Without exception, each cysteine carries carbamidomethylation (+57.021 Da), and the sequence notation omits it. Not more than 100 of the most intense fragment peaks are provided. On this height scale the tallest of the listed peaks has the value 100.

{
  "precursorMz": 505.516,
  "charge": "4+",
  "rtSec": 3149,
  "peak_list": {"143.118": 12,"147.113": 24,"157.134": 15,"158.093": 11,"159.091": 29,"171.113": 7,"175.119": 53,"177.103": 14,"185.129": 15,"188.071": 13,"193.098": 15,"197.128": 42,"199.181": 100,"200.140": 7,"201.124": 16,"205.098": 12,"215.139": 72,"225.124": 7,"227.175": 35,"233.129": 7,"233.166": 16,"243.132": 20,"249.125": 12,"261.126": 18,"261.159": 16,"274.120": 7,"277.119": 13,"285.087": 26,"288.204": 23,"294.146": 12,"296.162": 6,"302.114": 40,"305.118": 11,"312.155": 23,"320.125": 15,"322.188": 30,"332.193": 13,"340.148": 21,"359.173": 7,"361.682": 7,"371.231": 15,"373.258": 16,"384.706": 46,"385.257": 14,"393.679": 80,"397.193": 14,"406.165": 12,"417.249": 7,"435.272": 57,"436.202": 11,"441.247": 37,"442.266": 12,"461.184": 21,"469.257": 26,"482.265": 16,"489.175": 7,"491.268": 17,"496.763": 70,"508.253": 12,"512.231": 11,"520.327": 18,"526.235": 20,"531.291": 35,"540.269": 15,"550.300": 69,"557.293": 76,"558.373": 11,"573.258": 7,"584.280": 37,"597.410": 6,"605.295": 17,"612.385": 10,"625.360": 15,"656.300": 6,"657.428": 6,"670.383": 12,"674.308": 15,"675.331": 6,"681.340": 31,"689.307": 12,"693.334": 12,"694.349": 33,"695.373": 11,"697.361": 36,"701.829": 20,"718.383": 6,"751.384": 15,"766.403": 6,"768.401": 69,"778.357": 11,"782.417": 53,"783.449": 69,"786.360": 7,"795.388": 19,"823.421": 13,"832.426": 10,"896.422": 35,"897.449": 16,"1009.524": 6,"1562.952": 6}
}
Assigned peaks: y1 at 147.11; y6+++ at 233.13; y2 at 261.16; y3 at 332.19; b3 at 371.23; y7++ at 384.71; y8++ at 441.25; b4 at 442.27; y4 at 469.26; y9-H2O++ at 496.76; b5-NH3 at 540.27; b5 at 557.29; y5 at 584.28; b6 at 670.38; y12++ at 675.33; y6 at 697.36; b13++ at 718.38; y7-NH3 at 751.38; y7 at 768.40; b8 at 896.42; b9 at 1009.52
Suggested sequence: KLEADIN(-17.03)ELEIALDHANK
Posterior probability: 70%
Not ruled out: none of these [30%]
Neutral mass: 2018.035 Da

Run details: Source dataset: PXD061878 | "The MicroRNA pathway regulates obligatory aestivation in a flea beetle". Sample: Psylliodes chrysocephalus. Conditions of this sample: material: whole body, adult females (pool of 4). The peptides come from proteins digested with trypsin. Spectra were acquired by HCD fragmentation; the instrument was Q Exactive.